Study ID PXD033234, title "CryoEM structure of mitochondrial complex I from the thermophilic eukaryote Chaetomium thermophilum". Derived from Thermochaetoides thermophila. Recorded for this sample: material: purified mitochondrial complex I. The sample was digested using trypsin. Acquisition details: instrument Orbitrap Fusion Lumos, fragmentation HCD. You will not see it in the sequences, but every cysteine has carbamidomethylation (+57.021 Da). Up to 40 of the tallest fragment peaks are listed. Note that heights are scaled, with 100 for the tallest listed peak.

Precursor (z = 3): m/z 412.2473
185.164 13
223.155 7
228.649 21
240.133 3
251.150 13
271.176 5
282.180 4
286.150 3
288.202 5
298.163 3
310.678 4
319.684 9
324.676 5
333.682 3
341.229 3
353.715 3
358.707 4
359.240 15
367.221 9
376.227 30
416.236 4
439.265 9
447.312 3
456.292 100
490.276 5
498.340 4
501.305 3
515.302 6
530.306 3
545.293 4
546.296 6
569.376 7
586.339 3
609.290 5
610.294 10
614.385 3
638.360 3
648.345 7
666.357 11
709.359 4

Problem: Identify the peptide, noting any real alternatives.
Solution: HLKESALPAIR
ID confidence: 0.99

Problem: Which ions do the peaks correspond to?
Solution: 288.202 (y_2), 359.240 (y_3), 456.292 (y_4), 228.649 (y_4++), 569.376 (y_5), 251.150 (b_2), 298.163 (b_5++), 666.357 (b_6), 333.682 (b_6++), 271.176 (y_2-NH3), 341.229 (y_3-H2O), 439.265 (y_4-NH3), 490.276 (b_4-H2O), 648.345 (b_6-H2O), 324.676 (b_6-H2O++), 223.155 (a_2), 638.360 (a_6), 282.180 (int. ALP)

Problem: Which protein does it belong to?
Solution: Vacuolar ATP synthase subunit e-like protein (CTHT_0012830, G0S198, Chaetomium thermophilum), residues 206 to 216.

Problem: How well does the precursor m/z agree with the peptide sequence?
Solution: Calculation gives m/z 412.2471, hence an error of +0.6 ppm.